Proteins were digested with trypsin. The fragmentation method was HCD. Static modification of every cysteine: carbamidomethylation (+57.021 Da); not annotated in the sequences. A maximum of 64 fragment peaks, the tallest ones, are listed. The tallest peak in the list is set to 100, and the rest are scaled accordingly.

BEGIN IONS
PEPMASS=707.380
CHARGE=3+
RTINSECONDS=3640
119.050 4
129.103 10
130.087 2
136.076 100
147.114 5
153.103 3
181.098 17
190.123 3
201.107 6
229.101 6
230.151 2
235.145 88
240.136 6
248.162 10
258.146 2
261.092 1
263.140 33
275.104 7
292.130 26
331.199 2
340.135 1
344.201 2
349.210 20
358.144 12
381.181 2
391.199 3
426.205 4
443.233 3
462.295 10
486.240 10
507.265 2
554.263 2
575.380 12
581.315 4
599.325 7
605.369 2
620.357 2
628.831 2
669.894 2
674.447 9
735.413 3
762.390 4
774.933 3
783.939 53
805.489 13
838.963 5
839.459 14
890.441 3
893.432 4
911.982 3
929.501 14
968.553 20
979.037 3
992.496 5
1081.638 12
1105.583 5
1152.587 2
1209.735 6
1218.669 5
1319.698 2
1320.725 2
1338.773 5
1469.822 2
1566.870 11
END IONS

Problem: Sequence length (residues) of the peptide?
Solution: Its length is 17 residues.

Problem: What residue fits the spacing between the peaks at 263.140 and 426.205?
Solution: A gap of 163.065 fits tyrosine (Y), residue mass 163.063.

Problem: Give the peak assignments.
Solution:
y1-18 129.10
y1-17 130.09
Y immonium 136.08
y1 147.11
int PM-28 201.11
int PM 229.10
y2-18 230.15
a2 235.15
int EK-18 240.14
y2 248.16
int EK 258.15
int ME 261.09
b2 263.14
int YQ 292.13
y3-18 331.20
int PME-18 340.14
int MVL 344.20
y3 349.21
int PME 358.14
int VYQ 391.20
b3 426.21
y4 462.30
int PMEK 486.24
int LYMV 507.27
b4 554.26
y5 575.38
int PMEKL 599.33
y10^2+ 605.37
y11^2+ 669.89
y6 674.45
y12^2+ 735.41
int PMEKLY 762.39
y13-18^2+ 774.93
y13^2+ 783.94
y7 805.49
y14-18^2+ 838.96
y14-17^2+ 839.46
y15^2+ 929.50
y8 968.55
y16^2+ 979.04
y9 1081.64
b9 1152.59
y10 1209.74
y11 1338.77
y12 1469.82
y13 1566.87

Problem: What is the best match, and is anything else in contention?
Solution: YVYQPMEKLYMVLITTK - secure

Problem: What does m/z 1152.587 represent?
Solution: The identity of the m/z 1152.587 peak is b9: the first 9 residues (YVYQPMEKL), charge 1+.

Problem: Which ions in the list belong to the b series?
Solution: b2, b3, b4 and b9.

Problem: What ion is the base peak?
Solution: At m/z 136.076 the ion is Y immonium, which denotes the immonium ion of tyrosine.

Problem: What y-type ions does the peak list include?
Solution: y1, y2, y3, y4, y5, y6, y7, y8, y9, y10, y11, y12, y13, y15 and y16.